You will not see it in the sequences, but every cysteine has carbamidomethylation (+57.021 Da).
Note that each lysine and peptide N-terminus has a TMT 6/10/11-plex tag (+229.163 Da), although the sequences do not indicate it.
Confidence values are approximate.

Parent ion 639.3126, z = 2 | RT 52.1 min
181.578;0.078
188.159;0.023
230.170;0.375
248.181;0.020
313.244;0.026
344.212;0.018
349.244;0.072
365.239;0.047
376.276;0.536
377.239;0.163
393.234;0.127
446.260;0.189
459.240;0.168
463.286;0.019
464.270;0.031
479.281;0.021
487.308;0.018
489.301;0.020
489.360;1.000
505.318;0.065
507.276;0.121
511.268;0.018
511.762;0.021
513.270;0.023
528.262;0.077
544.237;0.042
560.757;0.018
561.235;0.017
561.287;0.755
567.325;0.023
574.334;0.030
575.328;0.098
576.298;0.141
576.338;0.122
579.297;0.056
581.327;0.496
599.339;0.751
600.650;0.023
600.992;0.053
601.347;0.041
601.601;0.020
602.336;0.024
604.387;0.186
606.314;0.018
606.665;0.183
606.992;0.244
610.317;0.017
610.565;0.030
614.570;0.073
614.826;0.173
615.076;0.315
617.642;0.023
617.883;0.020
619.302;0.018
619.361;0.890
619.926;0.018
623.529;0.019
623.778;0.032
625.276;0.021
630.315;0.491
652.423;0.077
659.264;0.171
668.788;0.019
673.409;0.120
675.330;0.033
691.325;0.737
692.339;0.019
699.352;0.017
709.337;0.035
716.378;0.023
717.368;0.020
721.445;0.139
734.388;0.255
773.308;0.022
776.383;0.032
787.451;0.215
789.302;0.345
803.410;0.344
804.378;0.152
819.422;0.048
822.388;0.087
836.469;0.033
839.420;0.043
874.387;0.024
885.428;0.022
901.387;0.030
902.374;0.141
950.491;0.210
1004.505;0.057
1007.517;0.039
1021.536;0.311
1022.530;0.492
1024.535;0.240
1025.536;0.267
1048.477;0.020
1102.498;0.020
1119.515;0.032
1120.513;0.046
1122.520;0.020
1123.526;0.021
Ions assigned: {"376.28": "y1+ +K", "505.32": "y2+ +E", "619.36": "y4+ +GG", "659.26": "b3+ +GEY[Phospho]", "773.31": "b5+ +GG", "487.31": "y2-H2O+", "601.35": "y4-H2O+", "602.34": "y4-NH3+", "230.17": "intact tag"}
Likeliest peptide: GEY[Phospho]GGEK
Confidence: 80%
Observed mass: 1276.611 Da

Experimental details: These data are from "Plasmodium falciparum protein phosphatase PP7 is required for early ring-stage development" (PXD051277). In terms of species, the sample is from Plasmodium falciparum 3D7. Sample details: strain: 3D7 DiCre PP7-HA:loxP; material: schizonts (saponin-lysed parasite pellet); medium: RPMI 1640 with Albumax II in human erythrocytes; extract: SMOAC phosphopeptide enrichment, basic reversed-phase fractionation; tmt channels: vehicle (DMSO) vs rapamycin-induced PP7 disruption, 5 each; fraction: fraction 4. The proteins underwent trypsin digestion. Peptides were fragmented with CID and the spectra were recorded on Orbitrap Eclipse.